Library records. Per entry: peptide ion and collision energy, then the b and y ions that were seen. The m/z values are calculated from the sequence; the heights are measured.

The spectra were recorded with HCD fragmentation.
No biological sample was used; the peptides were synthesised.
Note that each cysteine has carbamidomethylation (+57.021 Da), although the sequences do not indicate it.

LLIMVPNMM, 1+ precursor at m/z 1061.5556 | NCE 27
```
(227.175; 90) <b2>
(281.099; 30) <y2>
(340.259; 280) <b3>
(395.142; 30) <y3>
(471.300; 250) <b4>
(492.194; 999) <y4>
(570.368; 150) <b5>
(591.263; 110) <y5>
(722.303; 20) <y6>
(912.505; 20) <b8>
```

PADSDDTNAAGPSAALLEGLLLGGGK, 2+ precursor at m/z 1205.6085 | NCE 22
```
(204.134; 30) <y2>
(261.156; 90) <y3>
(318.177; 579) <y4>
(371.156; 30) <b4>
(431.261; 330) <y5>
(486.183; 180) <b5>
(544.345; 220) <y6>
(601.210; 270) <b6>
(702.258; 90) <b7>
(714.451; 320) <y8>
(816.301; 160) <b8>
(843.493; 240) <y9>
(887.338; 350) <b9>
(956.578; 240) <y10>
(958.375; 729) <b10>
(1015.396; 280) <b11>
(1064.050; 100) <y23^2+>
(1069.662; 200) <y11>
(1121.563; 30) <y24^2+>
(1140.699; 240) <y12>
(1199.481; 30) <b13>
(1211.736; 90) <y13>
(1270.518; 120) <b14>
(1341.555; 110) <b15>
(1395.821; 500) <y15>
(1452.842; 999) <y16>
(1454.639; 50) <b16>
(1523.879; 470) <y17>
(1567.724; 160) <b17>
(1594.916; 200) <y18>
(1696.766; 140) <b18>
(1708.959; 120) <y19>
(1866.872; 40) <b20>
(1979.956; 40) <b21>
```

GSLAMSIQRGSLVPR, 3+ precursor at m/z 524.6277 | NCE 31
```
(145.061; 20) <b2>
(175.119; 10) <y1>
(258.145; 50) <b3>
(272.172; 20) <y2>
(329.182; 40) <b4>
(392.743; 20) <y7^2+>
(456.772; 60) <y8^2+>
(513.314; 90) <y9^2+>
(556.830; 420) <y10^2+>
(622.351; 879) <y11^2+>
(628.378; 30) <y6>
(657.869; 999) <y12^2+>
(714.411; 180) <y13^2+>
```

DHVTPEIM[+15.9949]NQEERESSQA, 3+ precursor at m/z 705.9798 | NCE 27
```
(218.114; 304) <y2>
(253.093; 739) <b2>
(305.146; 174) <y3>
(352.162; 825) <b3>
(396.698; 174) <b7^2+>
(453.209; 999) <b4>
(470.216; 478) <b8^2+>
(527.237; 174) <b9^2+>
(589.258; 43) <y10^2+>
(591.266; 348) <b10^2+>
(655.788; 174) <b11^2+>
(677.321; 217) <y6>
(679.305; 999) <b6>
(792.389; 869) <b7>
(798.360; 130) <b13^2+>
(806.364; 261) <y7>
(832.365; 43) <y14^2+>
(862.881; 391) <b14^2+>
(906.397; 478) <b15^2+>
(935.406; 521) <y8>
(939.424; 391) <b8>
(949.913; 434) <b16^2+>
(1013.942; 87) <b17^2+>
(1053.467; 87) <b9>
(1063.465; 87) <y9>
(1177.508; 130) <y10>
```

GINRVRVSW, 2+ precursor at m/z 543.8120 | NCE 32
```
(171.113; 400) <b2>
(205.097; 889) <y1>
(285.156; 80) <b3>
(292.129; 999) <y2>
(348.717; 859) <b6^2+>
(391.198; 60) <y3>
(398.251; 170) <b7^2+>
(401.738; 100) <y6^2+>
(441.257; 230) <b4>
(441.767; 789) <b8^2+>
(458.759; 160) <y7^2+>
(515.301; 50) <y8^2+>
(540.325; 170) <b5>
(547.299; 300) <y4>
(646.367; 549) <y5>
(916.511; 30) <y7>
```

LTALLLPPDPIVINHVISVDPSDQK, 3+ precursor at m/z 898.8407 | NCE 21
```
(275.171; 10) <y2>
(286.176; 20) <b3>
(399.260; 70) <b4>
(512.344; 180) <b5>
(574.283; 40) <y5>
(625.428; 210) <b6>
(880.981; 10) <y16^2+>
(987.021; 20) <y18^2+>
(1035.547; 999) <y19^2+>
(1092.089; 160) <y20^2+>
(1148.631; 50) <y21^2+>
```

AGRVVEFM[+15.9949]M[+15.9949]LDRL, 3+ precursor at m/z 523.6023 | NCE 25
```
(132.102; 26) <y1>
(288.203; 128) <y2>
(306.677; 77) <b6^2+>
(332.178; 205) <y5^2+>
(380.211; 256) <b7^2+>
(384.235; 51) <b4>
(403.230; 563) <y3>
(405.696; 589) <y6^2+>
(453.729; 615) <b8^2+>
(479.230; 538) <y7^2+>
(483.304; 256) <b5>
(516.314; 692) <y4>
(527.246; 307) <b9^2+>
(543.752; 51) <y8^2+>
(612.346; 717) <b6>
(663.349; 999) <y5>
(719.352; 102) <b12^2+>
(749.381; 26) <y12^2+>
(759.415; 589) <b7>
(810.385; 256) <y6>
(906.450; 154) <b8>
(957.453; 51) <y7>
(1053.486; 51) <b9>
```

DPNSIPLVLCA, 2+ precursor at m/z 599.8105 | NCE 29
```
(213.087; 20) <b2>
(250.086; 999) <y2>
(327.130; 20) <b3>
(363.170; 290) <y3>
(414.162; 140) <b4>
(462.238; 30) <y4>
(527.246; 290) <b5>
(624.299; 30) <b6>
(672.375; 250) <y6>
(737.383; 170) <b7>
(785.459; 20) <y7>
(836.451; 460) <b8>
(949.535; 210) <b9>
```

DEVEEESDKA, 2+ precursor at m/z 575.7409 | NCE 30
```
(218.150; 80) <y2>
(245.077; 999) <b2>
(333.177; 60) <y3>
(344.145; 190) <b3>
(420.209; 110) <y4>
(453.706; 80) <y8^2+>
(473.188; 40) <b4>
(549.251; 170) <y5>
(602.230; 20) <b5>
(678.294; 300) <y6>
(807.337; 659) <y7>
(906.405; 529) <y8>
```

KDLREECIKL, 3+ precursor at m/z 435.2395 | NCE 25
```
(132.102; 454) <y1>
(260.197; 91) <y2>
(466.219; 182) <b7^2+>
(522.761; 363) <b8^2+>
(530.795; 363) <y8^2+>
(586.808; 363) <b9^2+>
(588.308; 999) <y9^2+>
```

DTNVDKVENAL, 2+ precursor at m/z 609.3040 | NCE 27
```
(132.102; 380) <y1>
(203.139; 390) <y2>
(217.082; 420) <b2>
(317.182; 110) <y3>
(331.125; 500) <b3>
(430.193; 330) <b4>
(446.225; 50) <y4>
(451.217; 30) <b8^2+>
(501.267; 30) <y9^2+>
(508.238; 260) <b9^2+>
(543.757; 310) <b10^2+>
(545.220; 60) <b5>
(772.384; 300) <b7>
(788.415; 999) <y7>
(887.483; 340) <y8>
(901.426; 370) <b8>
(1001.526; 330) <y9>
(1015.469; 440) <b9>
(1086.506; 200) <b10>
```

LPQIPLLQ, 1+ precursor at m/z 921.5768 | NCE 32
```
(147.076; 40) <y1>
(211.144; 220) <b2>
(260.160; 200) <y2>
(339.203; 999) <b3>
(452.287; 250) <b4>
(470.297; 569) <y4>
(549.340; 90) <b5>
(583.381; 50) <y5>
(662.424; 100) <b6>
(775.508; 50) <b7>
```